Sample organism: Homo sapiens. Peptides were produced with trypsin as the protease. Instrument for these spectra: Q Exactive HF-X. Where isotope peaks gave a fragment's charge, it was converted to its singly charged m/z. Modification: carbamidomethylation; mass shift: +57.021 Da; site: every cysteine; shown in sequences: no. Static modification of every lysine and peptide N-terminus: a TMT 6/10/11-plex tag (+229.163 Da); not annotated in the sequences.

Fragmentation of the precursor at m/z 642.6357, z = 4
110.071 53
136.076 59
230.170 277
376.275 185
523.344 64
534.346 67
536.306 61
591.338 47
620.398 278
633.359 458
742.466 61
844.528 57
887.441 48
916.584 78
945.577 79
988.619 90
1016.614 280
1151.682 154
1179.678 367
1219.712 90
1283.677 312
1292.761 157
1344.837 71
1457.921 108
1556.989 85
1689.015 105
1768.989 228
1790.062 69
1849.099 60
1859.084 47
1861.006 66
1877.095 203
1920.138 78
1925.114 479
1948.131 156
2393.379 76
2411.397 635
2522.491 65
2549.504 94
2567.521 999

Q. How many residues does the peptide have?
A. It contains 15 residues.

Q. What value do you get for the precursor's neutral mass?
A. Taking the proton mass 1.00728 off the m/z and then multiplying by 4 gives 2566.514 Da.

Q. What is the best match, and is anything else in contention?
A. TKVEATKNETSAPFK
Chance of being right: 99%

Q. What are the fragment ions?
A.
- 230.170: tag ion
- 376.275: y1
- 523.344: y2
- 620.398: y3
- 916.584: b4
- 1689.015: b9
- 1790.062: b10
- 1849.099: a11
- 1859.084: b11-H2O
- 1877.095: b11
- 1920.138: a12
- 1948.131: b12
- 2567.521: precursor

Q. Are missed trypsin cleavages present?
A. The peptide has 2, after K2 and K7.